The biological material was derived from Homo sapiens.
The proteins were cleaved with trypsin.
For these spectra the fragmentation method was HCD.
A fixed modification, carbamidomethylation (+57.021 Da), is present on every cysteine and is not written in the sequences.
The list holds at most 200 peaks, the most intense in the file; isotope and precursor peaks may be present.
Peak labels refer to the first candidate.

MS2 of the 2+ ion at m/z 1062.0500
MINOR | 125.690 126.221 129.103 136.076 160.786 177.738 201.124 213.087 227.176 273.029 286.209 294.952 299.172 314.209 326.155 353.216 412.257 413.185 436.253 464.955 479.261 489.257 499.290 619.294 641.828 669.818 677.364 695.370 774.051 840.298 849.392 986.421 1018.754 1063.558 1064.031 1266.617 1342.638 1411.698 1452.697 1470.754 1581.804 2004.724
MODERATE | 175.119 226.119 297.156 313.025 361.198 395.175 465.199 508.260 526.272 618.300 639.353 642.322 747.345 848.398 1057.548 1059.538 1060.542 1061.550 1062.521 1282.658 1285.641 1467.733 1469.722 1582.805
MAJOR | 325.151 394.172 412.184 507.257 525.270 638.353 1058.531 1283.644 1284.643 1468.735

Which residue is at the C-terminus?
Arginine (R).

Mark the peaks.
* 175.119 = y1 +R
* 361.198 = y2 +W
* 489.257 = y3 +Q
* 618.300 = y4 +E
* 747.345 = y5 +Q[Deamidated]
* 848.398 = y6 +T
* 1058.531 = y8 +PL
* 1283.644 = y10 +PQ
* 642.322 = y10(2+)
* 1411.698 = y11 +Q
* 1581.804 = y13 +LG
* 1266.617 = y10-NH3
* 325.151 = b4-NH3
* 412.184 = b5-NH3
* 525.270 = b6-NH3
* 638.353 = b7-NH3
* 695.370 = b8-NH3
* 201.124 = int. SL
* 226.119 = int. QP
* 227.176 = int. LL
* 299.172 = int. LGQ
* 314.209 = int. SLL
* 412.257 = int. LLGQ
* 436.253 = int. PQPL
* 326.155 = b4-NH3 iso1
* 413.185 = b5-NH3 iso1
* 526.272 = b6-NH3 iso1
* 639.353 = b7-NH3 iso1
* 1059.538 = y8 iso1
* 1060.542 = y8 iso2
* 1284.643 = y10 iso1
* 1285.641 = y10 iso2

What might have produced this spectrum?
QGGVSLLGQPQPLTQ[Deamidated]EQWR, probability 98%

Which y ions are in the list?
y1, y2, y3, y4, y5, y6, y8, y10, y11 and y13.

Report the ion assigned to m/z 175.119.
The peak at m/z 175.119 belongs to y1, i.e. the last residue (R), charge 1+.